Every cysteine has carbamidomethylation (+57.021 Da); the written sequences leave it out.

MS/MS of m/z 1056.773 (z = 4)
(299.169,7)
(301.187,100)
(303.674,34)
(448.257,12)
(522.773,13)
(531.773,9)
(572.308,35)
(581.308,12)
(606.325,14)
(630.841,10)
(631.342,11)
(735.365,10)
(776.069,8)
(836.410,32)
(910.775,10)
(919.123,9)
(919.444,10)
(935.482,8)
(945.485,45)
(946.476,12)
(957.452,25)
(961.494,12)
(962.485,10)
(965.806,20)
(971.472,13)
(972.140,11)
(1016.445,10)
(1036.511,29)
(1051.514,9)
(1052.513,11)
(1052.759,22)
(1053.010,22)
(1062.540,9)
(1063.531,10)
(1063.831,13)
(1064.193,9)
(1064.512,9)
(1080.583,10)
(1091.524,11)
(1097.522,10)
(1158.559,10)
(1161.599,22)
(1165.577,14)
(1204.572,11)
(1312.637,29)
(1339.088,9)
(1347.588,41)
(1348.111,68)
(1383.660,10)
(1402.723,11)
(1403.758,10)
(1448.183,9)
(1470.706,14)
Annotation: 301.187 [y3], 448.257 [y4], 606.325 [y6], 735.365 [y7], 836.410 [y8], 935.482 [y9], 1036.511 [y10], 1165.577 [y11], 1312.637 [y12], 1383.660 [y13], 1470.706 [y14], 1347.588 [y25(2+)], 961.494 [b9], 1062.540 [b10], 531.773 [b10(2+)], 1161.599 [b11], 581.308 [b11(2+)], 630.841 [b12(2+)], 1402.723 [b14], 776.069 [b22(3+)], 971.472 [b28(3+)], 1063.531 [b30(3+)], 1339.088 [y25-17(2+)], 299.169 [b6-17(2+)], 522.773 [b10-18(2+)], 572.308 [b11-18(2+)], 1448.183 [b28-17(2+)], 1052.513 [precursor-17(4+)], 631.342 [b12(2+) M+1], 1052.759 [precursor-17(4+) M+1], 1053.010 [precursor-17(4+) M+2]
Proposed peptides: {"TVGDKLEAFTVVAAKPGFNNHEENGQSAFETVTEASFPGK": "90%"}
Intensity explained: 61%
Backbone bonds with an ion: 18 of 39
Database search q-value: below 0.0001
Measured neutral mass: 4223.063 Da
Residues the ladder does not order: T1-F9, P16-E22, E23-Q26, A35-S36, P38-K40

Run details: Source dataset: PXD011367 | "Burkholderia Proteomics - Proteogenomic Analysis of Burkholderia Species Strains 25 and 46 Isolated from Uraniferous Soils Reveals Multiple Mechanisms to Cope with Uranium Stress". The sample material stems from Burkholderia sp. H5.7(2011). Conditions of this sample: strain: SRS-46; genome: SAMN08567954; material: cells; treatment: uranyl nitrate; dose: 1000 µM uranium; time: 1 day; medium: 4 M medium with 0.04% yeast extract. Protease: trypsin. Data acquired on Q Exactive.